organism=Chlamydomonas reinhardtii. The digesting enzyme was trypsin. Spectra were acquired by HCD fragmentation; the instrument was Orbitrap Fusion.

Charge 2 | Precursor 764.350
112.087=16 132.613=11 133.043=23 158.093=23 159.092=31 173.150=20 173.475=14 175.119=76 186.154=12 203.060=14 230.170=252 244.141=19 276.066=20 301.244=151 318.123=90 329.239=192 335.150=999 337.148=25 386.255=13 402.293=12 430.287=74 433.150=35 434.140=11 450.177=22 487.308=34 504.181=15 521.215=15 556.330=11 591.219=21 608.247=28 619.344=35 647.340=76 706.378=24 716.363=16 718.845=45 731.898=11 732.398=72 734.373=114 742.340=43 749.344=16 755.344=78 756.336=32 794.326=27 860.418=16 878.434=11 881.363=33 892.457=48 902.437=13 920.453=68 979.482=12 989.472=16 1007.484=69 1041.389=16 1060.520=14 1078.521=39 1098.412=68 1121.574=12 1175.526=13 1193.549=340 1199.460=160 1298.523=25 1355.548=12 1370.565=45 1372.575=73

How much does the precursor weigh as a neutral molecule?
1526.685 Da, the result of (m/z minus 1.00728) times 2.

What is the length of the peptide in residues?
The peptide is 11 residues long.

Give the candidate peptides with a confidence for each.
[TMT6plex]-VTGC[Carbamidomethyl]SWSADC[Carbamidomethyl]R
Match probability: 99%

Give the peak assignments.
y2: 335.150
b9: 1193.549
tag ion: 230.170
b1: 329.239
y10: 1199.460
a1: 301.244
b5: 734.373
y2-17: 318.123
precursor-18(2+): 755.344
b4: 647.340
y1: 175.119
b2: 430.287
b7: 1007.484
y9: 1098.412
b6: 920.453
a6: 892.457
b8: 1078.521
a4: 619.344
y3-17: 433.150
b3: 487.308
y7: 881.363
Imm-W: 159.092
y5: 608.247
y6: 794.326
a5: 706.378
Imm-C(cam): 133.043
y1-17: 158.093
y3: 450.177
y5-17: 591.219
int(DC[Carbamidomethyl]): 276.066
b7-18: 989.472
b5-18: 716.363
y8: 1041.389
Imm-R-17: 112.087
y4: 521.215
b8-18: 1060.520
b6-18: 902.437
a2: 402.293

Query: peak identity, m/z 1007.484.
For m/z 1007.484, the assignment is b7: the first 7 residues (VTGCSWS), charge 1+.